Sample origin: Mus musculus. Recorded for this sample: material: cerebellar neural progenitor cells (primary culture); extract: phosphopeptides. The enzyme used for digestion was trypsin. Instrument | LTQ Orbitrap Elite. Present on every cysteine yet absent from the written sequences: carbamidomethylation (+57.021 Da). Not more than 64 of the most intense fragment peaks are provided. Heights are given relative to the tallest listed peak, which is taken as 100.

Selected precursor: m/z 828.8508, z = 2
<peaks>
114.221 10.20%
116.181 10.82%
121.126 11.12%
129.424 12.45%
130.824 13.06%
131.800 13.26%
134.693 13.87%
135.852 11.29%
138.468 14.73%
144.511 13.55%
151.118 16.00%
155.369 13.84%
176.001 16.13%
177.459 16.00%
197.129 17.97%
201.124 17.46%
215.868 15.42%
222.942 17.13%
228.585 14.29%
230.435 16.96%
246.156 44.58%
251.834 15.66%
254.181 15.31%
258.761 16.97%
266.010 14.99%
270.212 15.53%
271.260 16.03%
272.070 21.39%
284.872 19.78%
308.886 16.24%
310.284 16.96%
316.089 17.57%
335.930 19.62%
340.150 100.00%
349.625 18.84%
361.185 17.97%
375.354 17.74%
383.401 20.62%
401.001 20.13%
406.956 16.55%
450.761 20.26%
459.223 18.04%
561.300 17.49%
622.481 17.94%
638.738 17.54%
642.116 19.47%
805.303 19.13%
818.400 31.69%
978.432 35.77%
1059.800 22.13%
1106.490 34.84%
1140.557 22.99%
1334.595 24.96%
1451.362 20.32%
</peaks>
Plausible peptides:
* (+42.01)-S(+79.97)LDIQCEQLSDAR - 99%
Theoretical neutral mass: 1655.6862 Da
Intensity explained: 29%
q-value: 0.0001
Protein: Ribonuclease inhibitor (Rnh1, Q91VI7)
Residues whose order the peaks leave open: S1-L2, D3-I4, E7-Q8, L9-S10, A12-R13
Assigned peaks: 246.156 is y2; 361.185 is y3; 561.300 is y5; 818.400 is y7; 978.432 is y8; 1106.490 is y9; 1334.595 is y11; 340.150 is b3-H3PO4